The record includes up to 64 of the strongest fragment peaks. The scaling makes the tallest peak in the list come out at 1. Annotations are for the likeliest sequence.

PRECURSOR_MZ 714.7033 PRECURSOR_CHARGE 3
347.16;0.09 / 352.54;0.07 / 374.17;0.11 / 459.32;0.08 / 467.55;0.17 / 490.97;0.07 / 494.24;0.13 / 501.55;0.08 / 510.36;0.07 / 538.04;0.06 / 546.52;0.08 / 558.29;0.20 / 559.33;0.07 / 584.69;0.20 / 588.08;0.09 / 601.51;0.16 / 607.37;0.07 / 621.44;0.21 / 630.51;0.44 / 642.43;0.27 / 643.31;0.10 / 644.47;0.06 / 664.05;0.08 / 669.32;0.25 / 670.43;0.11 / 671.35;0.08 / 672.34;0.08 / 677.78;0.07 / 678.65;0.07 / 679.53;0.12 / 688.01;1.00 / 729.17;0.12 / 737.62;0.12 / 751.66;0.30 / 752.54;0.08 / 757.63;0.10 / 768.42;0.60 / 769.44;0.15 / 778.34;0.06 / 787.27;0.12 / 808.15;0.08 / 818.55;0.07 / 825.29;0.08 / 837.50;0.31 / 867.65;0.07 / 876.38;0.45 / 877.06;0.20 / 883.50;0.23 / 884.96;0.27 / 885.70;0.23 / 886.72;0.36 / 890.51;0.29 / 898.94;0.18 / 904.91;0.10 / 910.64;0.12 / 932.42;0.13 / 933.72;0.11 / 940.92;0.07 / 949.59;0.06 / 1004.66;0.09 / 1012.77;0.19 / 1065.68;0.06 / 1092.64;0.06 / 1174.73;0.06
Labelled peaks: 347.16 is y3+; 374.17 is b3+; 490.97 is b9++; 494.24 is y4+; 546.52 is y9++; 607.37 is y5+; 621.44 is y11-H2O++; 630.51 is y11++; 669.32 is b6+; 670.43 is b6+ isotope; 688.01 is y12++; 737.62 is y13++; 768.42 is b7+ or b14++; 883.50 is b8+; 884.96 is y16++; 890.51 is y7+; 898.94 is b16++; 949.59 is y17++
Best match: MLEPVVVDPASNWPLFAEK - 99%
Elemental formula: C100H152N22O28S | Calculated mass: 2141.0867 Da | Explained intensity: 42% | Backbone bonds with an ion: 11 of 18

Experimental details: Digestion: trypsin. The fragment scans are low resolution (about ±0.5 m/z).